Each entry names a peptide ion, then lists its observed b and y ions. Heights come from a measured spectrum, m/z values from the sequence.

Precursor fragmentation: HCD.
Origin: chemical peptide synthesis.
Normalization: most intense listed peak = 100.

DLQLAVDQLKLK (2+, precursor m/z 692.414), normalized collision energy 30
147.113 (9) <y1>
229.118 (35) <b2>
260.197 (14) <y2>
357.177 (80) <b3>
388.292 (13) <y3>
422.269 (1) <y7++>
457.787 (2) <y8++>
470.261 (24) <b4>
501.376 (7) <y4>
514.329 (6) <y9++>
541.298 (20) <b5>
578.358 (17) <y10++>
629.434 (17) <y5>
634.900 (7) <y11++>
640.366 (10) <b6>
744.461 (34) <y6>
755.393 (2) <b7>
843.530 (55) <y7>
883.452 (2) <b8>
914.567 (100) <y8>
996.536 (5) <b9>
1027.651 (69) <y9>
1124.631 (1) <b10>
1155.710 (11) <y10>
1237.715 (5) <b11>

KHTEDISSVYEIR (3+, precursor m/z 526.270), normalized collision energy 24
175.119 (3) <y1>
248.629 (1) <b4++>
266.161 (2) <b2>
288.203 (13) <y2>
290.658 (14) <y4++>
306.143 (7) <b5++>
340.192 (7) <y5++>
362.685 (11) <b6++>
367.209 (1) <b3>
383.708 (3) <y6++>
406.201 (11) <b7++>
417.246 (19) <y3>
427.224 (4) <y7++>
449.717 (11) <b8++>
483.766 (1) <y8++>
496.251 (1) <b4>
499.251 (7) <b9++>
580.309 (100) <y4>
580.783 (2) <b10++>
611.278 (14) <b5>
645.304 (2) <b11++>
656.325 (1) <y11++>
679.377 (20) <y5>
701.846 (1) <b12++>
724.362 (13) <b6>
724.854 (1) <y12++>
766.409 (26) <y6>
811.394 (8) <b7>
853.441 (16) <y7>
898.427 (13) <b8>
966.525 (1) <y8>
997.495 (6) <b9>
1081.552 (1) <y9>
1160.558 (1) <b10>

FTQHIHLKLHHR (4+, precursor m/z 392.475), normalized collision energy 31
156.593 (8) <y2++>
175.119 (80) <y1>
225.122 (38) <y3++>
249.123 (9) <b2>
281.664 (17) <y4++>
312.178 (57) <y2>
314.191 (10) <y7+++>
345.712 (22) <y5++>
351.886 (4) <y8+++>
382.696 (1) <b6++>
397.572 (49) <y9+++>
402.254 (34) <y6++>
419.240 (1) <b10+++>
439.238 (1) <b7++>
440.258 (6) <y10+++>
449.237 (86) <y3>
470.783 (100) <y7++>
473.941 (46) <y11+++>
514.241 (3) <b4>
527.325 (52) <y8++>
562.321 (84) <y4>
595.854 (80) <y9++>
659.884 (4) <y10++>
690.416 (52) <y5>
803.500 (32) <y6>
940.559 (31) <y7>
1053.643 (2) <y8>

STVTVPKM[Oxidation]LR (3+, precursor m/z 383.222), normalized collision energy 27
175.119 (15) <y1>
189.087 (34) <b2>
288.203 (4) <y2>
330.697 (100) <y5++>
380.231 (28) <y6++>
430.755 (54) <y7++>
435.238 (11) <y3>
480.289 (100) <y8++>
530.813 (27) <y9++>
563.333 (4) <y4>
660.386 (97) <y5>
759.455 (10) <y6>
860.502 (9) <y7>